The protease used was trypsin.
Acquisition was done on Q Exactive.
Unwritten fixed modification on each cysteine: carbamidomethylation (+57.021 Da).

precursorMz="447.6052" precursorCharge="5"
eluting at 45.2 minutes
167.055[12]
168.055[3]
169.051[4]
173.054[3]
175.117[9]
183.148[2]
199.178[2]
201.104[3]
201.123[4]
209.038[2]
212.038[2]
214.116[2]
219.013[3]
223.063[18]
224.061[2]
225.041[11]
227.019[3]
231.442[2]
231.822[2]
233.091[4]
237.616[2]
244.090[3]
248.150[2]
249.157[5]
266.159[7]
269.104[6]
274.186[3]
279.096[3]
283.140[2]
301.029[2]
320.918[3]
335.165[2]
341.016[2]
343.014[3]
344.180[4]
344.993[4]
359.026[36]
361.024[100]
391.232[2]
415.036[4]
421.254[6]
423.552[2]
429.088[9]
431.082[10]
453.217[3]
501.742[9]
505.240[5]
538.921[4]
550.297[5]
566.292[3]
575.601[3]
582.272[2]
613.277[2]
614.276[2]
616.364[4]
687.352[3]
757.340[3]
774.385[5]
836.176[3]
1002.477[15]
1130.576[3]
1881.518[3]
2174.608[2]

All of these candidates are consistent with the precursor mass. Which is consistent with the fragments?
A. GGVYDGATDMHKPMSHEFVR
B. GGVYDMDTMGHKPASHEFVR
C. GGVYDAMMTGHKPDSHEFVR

A fits best. Matched b and y ions: 14 for A, 8 for B and 8 for C.

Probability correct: 0.99
Annotated peaks:
1002.477 y8
501.742 y8++
175.117 y1
421.254 y3
550.297 y4
774.385 y6
505.240 y12+++
344.180 y5++
538.921 y13+++
1130.576 y9
274.186 y2
453.217 y7++
687.352 y5
214.116 b3